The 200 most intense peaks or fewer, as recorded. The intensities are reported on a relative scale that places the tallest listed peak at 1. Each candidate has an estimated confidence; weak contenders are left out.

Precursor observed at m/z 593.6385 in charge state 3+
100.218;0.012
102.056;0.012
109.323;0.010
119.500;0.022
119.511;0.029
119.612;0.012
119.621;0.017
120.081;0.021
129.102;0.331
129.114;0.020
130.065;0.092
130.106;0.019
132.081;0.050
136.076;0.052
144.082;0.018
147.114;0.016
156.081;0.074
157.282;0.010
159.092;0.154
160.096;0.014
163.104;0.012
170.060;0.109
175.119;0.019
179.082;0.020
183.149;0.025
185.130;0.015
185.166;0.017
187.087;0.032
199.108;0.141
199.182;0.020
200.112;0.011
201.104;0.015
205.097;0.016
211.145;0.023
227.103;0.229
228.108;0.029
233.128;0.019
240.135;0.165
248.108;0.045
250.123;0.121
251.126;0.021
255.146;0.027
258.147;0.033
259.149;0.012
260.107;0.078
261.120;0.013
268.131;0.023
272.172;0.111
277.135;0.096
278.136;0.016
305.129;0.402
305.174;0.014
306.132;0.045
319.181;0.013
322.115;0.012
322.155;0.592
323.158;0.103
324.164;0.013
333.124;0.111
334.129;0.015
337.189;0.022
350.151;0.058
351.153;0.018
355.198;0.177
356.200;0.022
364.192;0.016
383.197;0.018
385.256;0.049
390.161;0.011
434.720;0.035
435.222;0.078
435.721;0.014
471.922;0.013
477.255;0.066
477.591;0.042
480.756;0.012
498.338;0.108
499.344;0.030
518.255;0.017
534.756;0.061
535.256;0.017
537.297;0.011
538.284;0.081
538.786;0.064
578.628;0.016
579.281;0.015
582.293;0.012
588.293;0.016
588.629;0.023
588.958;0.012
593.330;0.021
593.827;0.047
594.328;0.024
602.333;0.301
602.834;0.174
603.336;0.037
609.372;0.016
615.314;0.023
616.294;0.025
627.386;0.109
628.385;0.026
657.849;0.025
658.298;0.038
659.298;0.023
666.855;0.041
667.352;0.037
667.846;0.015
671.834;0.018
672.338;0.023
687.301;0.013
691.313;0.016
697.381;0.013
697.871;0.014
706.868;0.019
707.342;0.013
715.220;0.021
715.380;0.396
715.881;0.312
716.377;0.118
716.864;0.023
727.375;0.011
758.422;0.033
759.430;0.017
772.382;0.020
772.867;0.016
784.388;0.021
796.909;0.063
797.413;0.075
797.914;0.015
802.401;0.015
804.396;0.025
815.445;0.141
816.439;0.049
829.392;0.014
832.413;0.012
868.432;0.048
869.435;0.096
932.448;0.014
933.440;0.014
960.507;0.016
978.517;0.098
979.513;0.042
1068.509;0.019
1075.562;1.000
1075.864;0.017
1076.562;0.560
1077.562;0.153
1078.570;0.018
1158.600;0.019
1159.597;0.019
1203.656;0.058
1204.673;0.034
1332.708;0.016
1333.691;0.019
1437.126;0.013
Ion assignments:
ion	m/z
immonium E	102.056
immonium R	129.114
immonium Y	136.076
immonium W	159.092
immonium W iso1	160.096
y(1)	175.119
internal-IP-CO	183.149
internal-PE-CO	199.108
internal-PE-CO iso1	200.112
internal-IP	211.145
internal-PE	227.103
internal-PE iso1	228.108
internal-EK-H2O	240.135
y(2)-NH3	255.146
internal-EK	258.147
internal-EK iso1	259.149
y(2)	272.172
a(2)	322.155
a(2) iso1	323.158
a(2) iso2	324.164
internal-PEK-H2O	337.189
b(2)	350.151
b(2) iso1	351.153
internal-PEK	355.198
internal-PEK iso1	356.200
y(3)	385.256
y(12)+++	477.255
y(12)+++ iso1	477.591
y(8)-H2O++	480.756
y(4)	498.338
y(4) iso1	499.344
y(9)++	538.284
y(9)++ iso1	538.786
y(10)++	602.333
y(10)++ iso1	602.834
y(10)++ iso2	603.336
y(5)-H2O	609.372
internal-PEKPY	615.314
y(5)	627.386
y(5) iso1	628.385
y(11)-H2O++	657.849
y(11)++	666.855
y(11)++ iso1	667.352
internal-PEKPYG	672.338
internal-PYGMEL	691.313
y(12)-NH3++	706.868
y(12)++	715.380
y(12)++ iso1	715.881
y(12)++ iso2	716.377
y(6)	758.422
y(6) iso1	759.430
y(13)++	796.909
y(13)++ iso1	797.413
y(13)++ iso2	797.914
y(7)	815.445
y(8)-H2O	960.507
y(8)	978.517
y(8) iso1	979.513
y(9)	1075.562
y(9) iso1	1076.562
y(9) iso2	1077.562
y(9) iso3	1078.570
y(10)	1203.656
y(11)	1332.708
Interpretation: WYPEKPYGMELIPR
Chance of being right: 0.99
Other contenders: none close
Modified residues: none
Molecular formula: C85H123N19O21S
Precursor mass error: +4.2 ppm
Share of listed intensity explained: 67%
Backbone bonds with an ion: 13 of 13
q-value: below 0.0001
Protein: Gliding motility-associated lipoprotein GldK (Celly_0759, F0RCB4)
Position in protein: 29-42
Observed mass: 1777.894 Da

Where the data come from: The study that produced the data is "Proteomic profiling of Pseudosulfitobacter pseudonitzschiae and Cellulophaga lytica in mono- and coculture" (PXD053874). Species in the dataset: Cellulophaga lytica and Pseudosulfitobacter pseudonitzschiae. Conditions of this sample: material: cells from agar colonies; medium: RMAR agar (1.2% agar). Cleaved with trypsin. Acquisition: HCD on Orbitrap Exploris 480.